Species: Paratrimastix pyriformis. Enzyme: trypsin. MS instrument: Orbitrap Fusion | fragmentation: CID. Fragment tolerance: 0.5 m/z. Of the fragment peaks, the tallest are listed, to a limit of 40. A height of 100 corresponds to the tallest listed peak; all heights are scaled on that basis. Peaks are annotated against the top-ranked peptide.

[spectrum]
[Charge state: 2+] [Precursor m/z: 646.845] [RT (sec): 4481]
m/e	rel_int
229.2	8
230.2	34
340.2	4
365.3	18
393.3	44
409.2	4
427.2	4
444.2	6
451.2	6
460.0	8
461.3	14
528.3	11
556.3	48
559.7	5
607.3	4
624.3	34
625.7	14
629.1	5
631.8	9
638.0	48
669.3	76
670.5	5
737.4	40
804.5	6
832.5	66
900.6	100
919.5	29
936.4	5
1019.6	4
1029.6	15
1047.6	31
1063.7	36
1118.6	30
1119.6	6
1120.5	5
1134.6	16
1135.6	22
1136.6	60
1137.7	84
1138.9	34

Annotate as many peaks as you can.
461.3 (y4); 624.3 (y5); 737.4 (y6); 900.6 (y7); 393.3 (b1); 556.3 (b2); 669.3 (b3); 832.5 (b4); 919.5 (b5); 1047.6 (b6); 1118.6 (b7); 229.2 (y2-17); 444.2 (y4-17); 607.3 (y5-17); 1029.6 (b6-18); 365.3 (a1); 528.3 (a2); 804.5 (a4); 1019.6 (a6); 638.0 (prec-18(2+)); 1119.6 (b7+i)

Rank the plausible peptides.
(tmt)-YYLYSQAR
Match probability: 0.99

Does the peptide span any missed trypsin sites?
No site was missed.

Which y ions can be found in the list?
y4, y5, y6 and y7.

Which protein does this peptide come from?
dihydropyrimidine dehydrogenase (NADP(+)) (PAPYR_7651, A0ABQ8UI72), residues 836 to 843.